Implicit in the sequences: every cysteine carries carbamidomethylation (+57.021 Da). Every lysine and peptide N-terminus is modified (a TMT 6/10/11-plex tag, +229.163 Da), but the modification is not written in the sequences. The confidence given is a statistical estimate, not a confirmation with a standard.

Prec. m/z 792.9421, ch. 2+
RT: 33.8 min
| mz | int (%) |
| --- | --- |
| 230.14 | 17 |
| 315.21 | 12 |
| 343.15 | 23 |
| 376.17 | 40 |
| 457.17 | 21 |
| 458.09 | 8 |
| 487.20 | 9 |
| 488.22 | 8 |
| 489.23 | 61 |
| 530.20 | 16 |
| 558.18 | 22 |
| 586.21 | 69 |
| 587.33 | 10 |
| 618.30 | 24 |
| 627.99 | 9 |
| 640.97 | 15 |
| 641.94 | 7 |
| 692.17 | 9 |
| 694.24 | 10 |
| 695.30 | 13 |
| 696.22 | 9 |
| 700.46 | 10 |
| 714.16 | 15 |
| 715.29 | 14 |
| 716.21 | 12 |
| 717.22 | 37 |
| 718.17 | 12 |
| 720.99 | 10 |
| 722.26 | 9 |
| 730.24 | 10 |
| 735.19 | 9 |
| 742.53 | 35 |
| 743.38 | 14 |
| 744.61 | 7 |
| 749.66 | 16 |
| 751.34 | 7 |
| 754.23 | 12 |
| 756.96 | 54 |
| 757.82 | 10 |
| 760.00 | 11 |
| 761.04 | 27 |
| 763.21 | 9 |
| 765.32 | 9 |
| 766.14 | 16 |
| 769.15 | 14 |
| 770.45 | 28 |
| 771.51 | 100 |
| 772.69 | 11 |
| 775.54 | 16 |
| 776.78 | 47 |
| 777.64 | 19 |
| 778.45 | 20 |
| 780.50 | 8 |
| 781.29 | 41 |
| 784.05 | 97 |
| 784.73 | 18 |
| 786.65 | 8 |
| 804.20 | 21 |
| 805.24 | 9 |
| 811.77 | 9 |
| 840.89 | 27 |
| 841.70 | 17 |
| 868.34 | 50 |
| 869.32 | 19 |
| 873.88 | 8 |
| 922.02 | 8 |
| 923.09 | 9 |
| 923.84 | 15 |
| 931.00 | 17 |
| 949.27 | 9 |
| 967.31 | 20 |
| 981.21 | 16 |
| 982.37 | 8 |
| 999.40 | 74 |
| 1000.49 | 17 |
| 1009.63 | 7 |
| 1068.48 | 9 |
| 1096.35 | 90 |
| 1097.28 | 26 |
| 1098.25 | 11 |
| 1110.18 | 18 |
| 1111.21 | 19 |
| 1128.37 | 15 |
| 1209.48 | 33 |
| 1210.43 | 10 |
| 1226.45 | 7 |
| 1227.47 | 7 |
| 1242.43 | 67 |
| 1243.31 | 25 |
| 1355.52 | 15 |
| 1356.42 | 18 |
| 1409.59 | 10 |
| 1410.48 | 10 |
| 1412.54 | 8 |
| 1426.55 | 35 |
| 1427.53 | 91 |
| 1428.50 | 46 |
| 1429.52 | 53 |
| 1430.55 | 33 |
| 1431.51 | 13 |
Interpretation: LNEMSYELK [99%]
Modified residues: only the fixed ones
Bonds covered: 8 of 8
From protein: Myomegalin (PDE4DIP, Q5VU43)
Location: 262-270
Taxon: Homo sapiens
Precursor neutral mass: 1583.870 Da
Order not shown by the fragments: none
Fragment matches:
  315.21 a_1
  343.15 b_1
  376.17 y_1
  457.17 b_2
  458.09 b_2 iso1
  489.23 y_2
  558.18 a_3
  586.21 b_3
  587.33 b_3 iso1
  618.30 y_3
  717.22 b_4
  718.17 b_4 iso1
  781.29 y_4
  784.05 precursor-H2O++
  804.20 b_5
  805.24 b_5 iso1
  868.34 y_5
  869.32 y_5 iso1
  949.27 b_6-H2O
  967.31 b_6
  999.40 y_6
  1000.49 y_6 iso1
  1096.35 b_7
  1097.28 b_7 iso1
  1128.37 y_7
  1209.48 b_8
  1210.43 b_8 iso1
  1242.43 y_8
  1243.31 y_8 iso1

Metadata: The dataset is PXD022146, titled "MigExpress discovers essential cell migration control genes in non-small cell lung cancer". The sample originates from Homo sapiens. Recorded for this sample: material: cultured cells (cell lysate); medium: RPMI with 10% FBS. Digestion protease: trypsin. Acquisition: CID on Orbitrap Fusion Lumos. MS2 resolution: low (0.5 m/z tolerance).